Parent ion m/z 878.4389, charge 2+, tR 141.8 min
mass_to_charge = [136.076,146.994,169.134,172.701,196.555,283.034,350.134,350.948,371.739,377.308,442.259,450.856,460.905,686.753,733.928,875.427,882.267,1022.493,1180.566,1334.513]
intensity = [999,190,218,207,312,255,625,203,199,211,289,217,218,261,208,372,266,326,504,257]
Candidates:
  ADYIISAFGSMLNEPK 0.90
Mods: none | Calculated monoisotopic mass: 1754.8549 Da | Mass error: +4.7 ppm | Intensity explained: 45% | Cleavages seen: 4 of 15 | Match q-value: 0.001 | Species: Sparus aurata | Measured neutral mass: 1754.863 Da | Order taken from the database: A1-Y3, S6-A7, G9-K16
Peak identities:
m/z 136.076: immonium Y
m/z 350.134: b3
m/z 1180.566: y11
m/z 875.427: y8
m/z 1022.493: y9

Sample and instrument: The analysed material came from Sparus aurata. Digest: trypsin. The measurements were made on Q Exactive.